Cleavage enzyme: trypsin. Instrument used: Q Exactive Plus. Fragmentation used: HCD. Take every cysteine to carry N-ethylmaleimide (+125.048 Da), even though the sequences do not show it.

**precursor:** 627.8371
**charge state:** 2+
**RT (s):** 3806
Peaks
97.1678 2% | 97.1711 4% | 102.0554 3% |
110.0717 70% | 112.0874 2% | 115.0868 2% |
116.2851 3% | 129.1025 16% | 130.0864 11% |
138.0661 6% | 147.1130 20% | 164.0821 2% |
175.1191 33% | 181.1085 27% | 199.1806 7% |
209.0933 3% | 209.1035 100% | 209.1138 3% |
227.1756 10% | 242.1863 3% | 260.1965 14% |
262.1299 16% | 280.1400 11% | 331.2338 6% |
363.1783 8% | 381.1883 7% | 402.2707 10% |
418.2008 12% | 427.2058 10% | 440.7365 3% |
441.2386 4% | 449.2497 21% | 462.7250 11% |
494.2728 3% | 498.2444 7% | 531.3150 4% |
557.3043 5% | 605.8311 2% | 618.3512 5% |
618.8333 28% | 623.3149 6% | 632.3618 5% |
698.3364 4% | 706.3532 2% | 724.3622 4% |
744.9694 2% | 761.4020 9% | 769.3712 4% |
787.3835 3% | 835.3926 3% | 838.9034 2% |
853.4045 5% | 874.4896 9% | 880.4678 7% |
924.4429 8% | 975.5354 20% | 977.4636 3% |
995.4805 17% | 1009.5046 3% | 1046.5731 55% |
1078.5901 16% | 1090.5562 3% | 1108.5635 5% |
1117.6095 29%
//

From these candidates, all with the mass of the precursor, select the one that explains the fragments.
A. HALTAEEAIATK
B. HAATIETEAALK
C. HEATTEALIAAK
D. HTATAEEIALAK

(B)
Series b and y, matched ions: 9 for A, 24 for B, 6 for C and 9 for D.

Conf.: 99%
Peak identities: 102.06 is immonium E; 110.07 is immonium H; 129.10 is y1-H2O; 130.09 is y1-NH3; 147.11 is y1; 181.11 is a2; 209.10 is b2; 242.19 is y2-H2O; 260.20 is y2; 262.13 is b3-H2O; 280.14 is b3; 331.23 is y3; 363.18 is b4-H2O; 381.19 is b4; 402.27 is y4; 418.20 is b8-H2O²⁺; 427.21 is b8²⁺; 462.73 is b9²⁺; 494.27 is b5; 498.24 is b10²⁺; 531.32 is y5; 618.83 is p-H2O²⁺; 623.31 is b6; 632.36 is y6; 706.35 is b7-H2O; 724.36 is b7; 761.40 is y7; 835.39 is b8-H2O; 853.40 is b8; 874.49 is y8; 924.44 is b9; 975.54 is y9; 977.46 is b10-H2O; 995.48 is b10; 1046.57 is y10; 1090.56 is b11-H2O; 1108.56 is b11; 1117.61 is y11